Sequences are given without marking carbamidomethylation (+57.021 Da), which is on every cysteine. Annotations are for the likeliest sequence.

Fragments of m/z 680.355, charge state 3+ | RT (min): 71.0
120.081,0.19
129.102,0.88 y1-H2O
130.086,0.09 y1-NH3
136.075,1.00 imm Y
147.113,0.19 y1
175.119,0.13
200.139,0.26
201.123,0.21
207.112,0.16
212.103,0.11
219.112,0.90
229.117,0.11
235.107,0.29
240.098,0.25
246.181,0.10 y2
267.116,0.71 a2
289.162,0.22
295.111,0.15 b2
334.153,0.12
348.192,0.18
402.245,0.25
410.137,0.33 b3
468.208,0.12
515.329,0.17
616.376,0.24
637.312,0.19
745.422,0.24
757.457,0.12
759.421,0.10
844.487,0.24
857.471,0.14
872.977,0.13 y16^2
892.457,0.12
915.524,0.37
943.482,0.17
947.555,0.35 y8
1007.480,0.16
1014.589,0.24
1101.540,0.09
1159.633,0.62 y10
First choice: YMDIGTAKPDPYQLSLVK
P(correct): 0.90
Modifications: none
Molecular formula: C93H147N21O28S
Theoretical neutral mass: 2038.0445 Da
Cleavages seen: 6 of 17
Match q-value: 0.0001
Protein match: tRNA dimethylallyltransferase (miaA, H9UBJ9)
Residues: 40-57
Protein's organism: Fervidobacterium pennivorans
Order not shown by the fragments: Y1-M2, I4-K8, P9-D10, P11-L16

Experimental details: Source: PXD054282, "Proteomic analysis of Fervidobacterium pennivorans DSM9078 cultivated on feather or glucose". Sample species: Fervidobacterium pennivorans DSM 9078. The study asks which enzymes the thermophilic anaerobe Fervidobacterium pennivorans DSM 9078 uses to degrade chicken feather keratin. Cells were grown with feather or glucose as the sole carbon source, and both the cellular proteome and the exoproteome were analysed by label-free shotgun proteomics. Conditions of this sample: strain: DSM 9078; genome: CP003260. The peptides result from digestion with trypsin. The measurements were made on Orbitrap Exploris 480.